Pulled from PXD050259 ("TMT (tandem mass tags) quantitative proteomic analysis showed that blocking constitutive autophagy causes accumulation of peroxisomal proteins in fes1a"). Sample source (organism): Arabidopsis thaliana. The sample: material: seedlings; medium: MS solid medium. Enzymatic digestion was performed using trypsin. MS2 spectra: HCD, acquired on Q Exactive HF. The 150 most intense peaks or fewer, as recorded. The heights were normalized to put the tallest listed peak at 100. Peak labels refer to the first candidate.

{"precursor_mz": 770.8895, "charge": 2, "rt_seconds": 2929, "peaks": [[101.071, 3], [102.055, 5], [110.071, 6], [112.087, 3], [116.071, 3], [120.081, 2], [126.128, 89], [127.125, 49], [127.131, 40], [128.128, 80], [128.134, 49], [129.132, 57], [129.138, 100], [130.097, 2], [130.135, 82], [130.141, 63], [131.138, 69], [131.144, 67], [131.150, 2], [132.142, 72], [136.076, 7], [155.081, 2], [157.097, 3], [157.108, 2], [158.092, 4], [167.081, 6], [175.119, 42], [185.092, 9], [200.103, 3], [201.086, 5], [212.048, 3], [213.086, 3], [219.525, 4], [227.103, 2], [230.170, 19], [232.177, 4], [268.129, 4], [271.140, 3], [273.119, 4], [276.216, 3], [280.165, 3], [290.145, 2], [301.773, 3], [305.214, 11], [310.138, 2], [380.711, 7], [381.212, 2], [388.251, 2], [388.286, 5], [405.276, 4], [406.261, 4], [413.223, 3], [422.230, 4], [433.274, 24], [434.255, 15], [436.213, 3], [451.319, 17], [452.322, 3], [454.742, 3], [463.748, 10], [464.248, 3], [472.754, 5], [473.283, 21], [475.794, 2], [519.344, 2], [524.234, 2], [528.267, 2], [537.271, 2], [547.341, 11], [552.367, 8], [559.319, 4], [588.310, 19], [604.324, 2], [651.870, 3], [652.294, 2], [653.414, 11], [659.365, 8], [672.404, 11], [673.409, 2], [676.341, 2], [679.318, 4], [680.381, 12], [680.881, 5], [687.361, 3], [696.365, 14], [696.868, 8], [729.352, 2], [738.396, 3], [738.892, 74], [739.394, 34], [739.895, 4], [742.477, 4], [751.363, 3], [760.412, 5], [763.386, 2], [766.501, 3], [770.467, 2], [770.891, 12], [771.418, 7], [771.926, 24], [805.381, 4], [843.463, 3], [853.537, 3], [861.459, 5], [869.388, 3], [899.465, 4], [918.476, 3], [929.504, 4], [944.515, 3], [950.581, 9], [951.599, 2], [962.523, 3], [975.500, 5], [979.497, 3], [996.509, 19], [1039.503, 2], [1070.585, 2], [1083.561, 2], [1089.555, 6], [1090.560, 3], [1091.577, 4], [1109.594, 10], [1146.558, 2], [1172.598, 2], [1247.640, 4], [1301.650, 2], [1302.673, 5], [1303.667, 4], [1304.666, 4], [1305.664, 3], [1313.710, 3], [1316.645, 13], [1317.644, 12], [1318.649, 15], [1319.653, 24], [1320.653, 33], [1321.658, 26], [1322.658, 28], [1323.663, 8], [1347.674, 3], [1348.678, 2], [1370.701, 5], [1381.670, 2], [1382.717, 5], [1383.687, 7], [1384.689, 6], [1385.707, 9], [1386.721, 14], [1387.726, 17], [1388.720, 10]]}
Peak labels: 175.119 [y1]; 290.145 [y2]; 559.319 [y5]; 280.165 [y5++]; 672.404 [y6]; 929.504 [y8]; 1089.555 [y9]; 869.388 [b4]; 1039.503 [b6]; 157.108 [y1-H2O]; 158.092 [y1-NH3]; 273.119 [y2-NH3]; 676.341 [b3-CH4SO]; 805.381 [b4-CH4SO]; 918.476 [b5-CH4SO]; 1302.673 [b9-CH4SO]; 738.892 [precursor-CH4SO++]; 770.891 [precursor++]; 101.071 [imm Q]; 102.055 [imm E]; 112.087 [imm R-NH3]; 305.214 [tag ion]; 126.128 [reporter ion]; 127.125 [reporter ion]; 127.131 [reporter ion]; 128.128 [reporter ion]; 128.134 [reporter ion]; 129.132 [reporter ion]; 129.138 [reporter ion]; 130.135 [reporter ion]; 130.141 [reporter ion]; 131.138 [reporter ion]; 131.144 [reporter ion]; 131.150 [reporter ion]; 132.142 [reporter ion]; 673.409 [y6 13C]; 739.394 [precursor-CH4SO++ 13C]; 739.895 [precursor-CH4SO++ 13C2]; 1090.560 [y9 13C]; 1303.667 [b9-CH4SO 13C]; 1304.666 [b9-CH4SO 13C2]; 1305.664 [b9-CH4SO 13C3]
Putative peptide: [TMTpro]-M[Oxidation]C[Carbamidomethyl]QELGLVDR
Reliability: very likely, 90%
Modifications: a TMTpro tag on the N-terminus, oxidation on M1 and carbamidomethylation on C2; Formula: C57[13C]7H110N16[15N]2O21S2; Calculated mass: 1539.7710 Da; Observed mass: 1539.764 Da